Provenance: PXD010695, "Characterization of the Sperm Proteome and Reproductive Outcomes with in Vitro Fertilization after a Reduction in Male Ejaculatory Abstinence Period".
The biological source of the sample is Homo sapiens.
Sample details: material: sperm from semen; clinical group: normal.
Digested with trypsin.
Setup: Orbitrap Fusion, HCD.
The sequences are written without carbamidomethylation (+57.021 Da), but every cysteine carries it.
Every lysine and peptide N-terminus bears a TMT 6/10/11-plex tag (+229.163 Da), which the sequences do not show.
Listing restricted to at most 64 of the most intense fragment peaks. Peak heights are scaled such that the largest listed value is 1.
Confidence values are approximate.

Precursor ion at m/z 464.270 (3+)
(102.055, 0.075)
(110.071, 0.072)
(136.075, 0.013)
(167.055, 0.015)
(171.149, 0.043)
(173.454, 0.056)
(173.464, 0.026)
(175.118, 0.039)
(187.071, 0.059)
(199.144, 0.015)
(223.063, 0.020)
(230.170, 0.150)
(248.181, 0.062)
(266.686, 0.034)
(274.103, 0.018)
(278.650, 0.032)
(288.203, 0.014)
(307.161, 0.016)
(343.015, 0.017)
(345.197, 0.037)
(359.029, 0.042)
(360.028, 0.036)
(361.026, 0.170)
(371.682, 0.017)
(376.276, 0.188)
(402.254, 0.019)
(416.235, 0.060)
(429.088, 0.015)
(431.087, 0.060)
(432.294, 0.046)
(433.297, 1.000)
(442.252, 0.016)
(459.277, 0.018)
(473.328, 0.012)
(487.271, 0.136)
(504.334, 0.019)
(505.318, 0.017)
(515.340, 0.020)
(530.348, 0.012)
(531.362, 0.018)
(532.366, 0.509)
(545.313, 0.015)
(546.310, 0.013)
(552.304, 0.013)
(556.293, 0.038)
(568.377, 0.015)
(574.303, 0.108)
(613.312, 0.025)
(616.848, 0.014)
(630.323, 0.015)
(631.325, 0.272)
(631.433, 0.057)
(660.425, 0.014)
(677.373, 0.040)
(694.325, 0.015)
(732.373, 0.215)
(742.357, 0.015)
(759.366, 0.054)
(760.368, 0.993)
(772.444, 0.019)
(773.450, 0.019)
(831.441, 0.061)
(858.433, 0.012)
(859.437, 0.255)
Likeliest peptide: DAASGEVVGK
Chance of being right: 99%
Next best: -
Modified residues: only the fixed ones
Chemical formula: C54[13C]8H105N13[15N]2O20
Theoretical neutral mass: 1389.7869 Da
Bonds covered: 9 of 9
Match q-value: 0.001
Source protein: Thimet oligopeptidase (THOP1, P52888)
Location: 401-410
Residues the ladder does not order: none
Fragment ions: 433.297: y2+ | 760.368: b6+ | 532.366: y3+ | 631.325: b5+ | 859.437: b7+ | 732.373: a6+ | 376.276: y1+ | 230.170: cleaved tag | 487.271: b3+ | 574.303: b4+ | 102.055: imm E | 831.441: a7+ | 416.235: b2+ | 187.071: internal GE | 631.433: y4+ | 171.149: internal VV-CO | 556.293: b4-H2O+ | 345.197: b1+ | 266.686: y3++ | 613.312: b5-H2O+ | 515.340: y3-NH3+ | 459.277: a3+ | 274.103: internal SGE | 742.357: b6-H2O+ | 199.144: internal VV | 546.310: a4+